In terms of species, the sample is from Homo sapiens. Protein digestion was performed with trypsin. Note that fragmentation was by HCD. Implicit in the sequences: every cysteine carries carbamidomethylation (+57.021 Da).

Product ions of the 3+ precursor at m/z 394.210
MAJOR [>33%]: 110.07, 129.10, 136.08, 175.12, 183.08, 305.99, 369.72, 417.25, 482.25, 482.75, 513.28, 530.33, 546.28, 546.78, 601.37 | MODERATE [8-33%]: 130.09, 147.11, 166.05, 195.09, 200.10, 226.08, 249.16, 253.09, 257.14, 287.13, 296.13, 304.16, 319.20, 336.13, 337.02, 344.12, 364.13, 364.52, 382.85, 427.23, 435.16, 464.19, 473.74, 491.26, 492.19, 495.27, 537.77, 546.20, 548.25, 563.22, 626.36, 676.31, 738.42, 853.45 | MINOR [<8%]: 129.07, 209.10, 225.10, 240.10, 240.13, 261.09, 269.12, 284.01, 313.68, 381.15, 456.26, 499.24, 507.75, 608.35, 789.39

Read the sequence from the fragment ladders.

From precursor m/z 394.210 and charge 3+, the neutral mass comes to 1179.608 Da.

y ladder, starting at 19.018 for water plus a proton, read from the C-terminus:
y1 175.12: +156.10 = R
y2 304.16: +129.04 = E
y3 417.25: +113.09 = L/I
y4 530.33: +113.08 = L/I
y5 601.37: +71.04 = A
y6 738.42: +137.05 = H
y7 853.45: +115.03 = a gap consistent with D
Spacing between the final y ion and MH+: 327.17 = a gap, not read here

From these steps alone: <gap 327.17><gap 115.03>HALLER. Each L may be isoleucine.

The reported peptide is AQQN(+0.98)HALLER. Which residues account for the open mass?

327.17 = AQQ (calculated 327.154)
115.03 = N(+0.98) (calculated 115.027)
Calculated mass 1179.600 Da; observed 1179.608 Da.

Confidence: strong, 90%
Peaks accounted for:
y9-NH3(2+)	546.78
y8-NH3(2+)	482.75
y5	601.37
y3	417.25
y4	530.33
y8-H2O(2+)	482.25
y6(2+)	369.72
y1	175.12
imm. H	110.07
b2-NH3	183.08
y9-H2O(2+)	546.28
y2	304.16
y6	738.42
b2	200.10
b5-NH3	563.22
y7(2+)	427.23
y8(2+)	491.26
y2-NH3	287.13
y7	853.45
internal-N(+0.98)H	253.09
internal-N(+0.98)H-CO	225.10
internal-QN(+0.98)H	381.15
internal-HA	209.10